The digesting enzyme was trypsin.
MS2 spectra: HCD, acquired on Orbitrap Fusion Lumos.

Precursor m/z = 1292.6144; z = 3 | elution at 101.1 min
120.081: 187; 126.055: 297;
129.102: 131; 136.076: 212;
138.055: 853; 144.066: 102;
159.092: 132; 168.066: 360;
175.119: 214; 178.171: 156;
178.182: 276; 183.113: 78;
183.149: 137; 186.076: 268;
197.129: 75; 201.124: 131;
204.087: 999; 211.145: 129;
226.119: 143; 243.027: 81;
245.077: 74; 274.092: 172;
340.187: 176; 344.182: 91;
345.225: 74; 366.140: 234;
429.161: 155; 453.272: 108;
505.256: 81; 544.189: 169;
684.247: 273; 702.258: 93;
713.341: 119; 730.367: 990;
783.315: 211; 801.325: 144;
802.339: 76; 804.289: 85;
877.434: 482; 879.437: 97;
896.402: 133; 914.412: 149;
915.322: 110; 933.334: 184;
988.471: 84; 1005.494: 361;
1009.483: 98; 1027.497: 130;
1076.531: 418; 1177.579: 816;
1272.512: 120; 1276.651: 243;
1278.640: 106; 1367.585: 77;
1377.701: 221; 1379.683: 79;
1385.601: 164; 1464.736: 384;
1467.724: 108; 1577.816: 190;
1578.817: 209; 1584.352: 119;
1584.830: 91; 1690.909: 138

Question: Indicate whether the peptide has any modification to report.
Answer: Yes, list deamidation on N6 and carbamidomethylation on C33.

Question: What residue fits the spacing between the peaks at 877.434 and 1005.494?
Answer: The gap equals 128.060 and corresponds to glutamine (Q), which has a residue mass of 128.059.

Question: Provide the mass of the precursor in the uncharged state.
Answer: The expression (m/z − 1.00728) × 3 evaluates to 3874.821 Da.

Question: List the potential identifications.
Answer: VTEDEN[Deamidated]DEPIEIPSEDDGTVLLSTVTAQFPGAC[Carbamidomethyl]GLR [very likely]

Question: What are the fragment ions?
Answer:
immonium F: 120.081
y1: 175.119
b2-H2O: 183.113
int(PI-CO): 183.149
b2: 201.124
int(PI): 211.145
int(PGA): 226.119
int(ED): 245.077
int(EPI): 340.187
y3: 345.225
int(PSED): 429.161
int(PIEI): 453.272
y4: 505.256
int(PSEDD): 544.189
y7-NH3: 713.341
y7: 730.367
b7: 804.289
y8: 877.434
b8-H2O: 915.322
b8: 933.334
y9-NH3: 988.471
y9: 1005.494
y10: 1076.531
y11: 1177.579
b11: 1272.512
y12: 1276.651
b12-H2O: 1367.585
y13: 1377.701
b12: 1385.601
y14: 1464.736
y15: 1577.816
y15 isotope: 1578.817
y16: 1690.909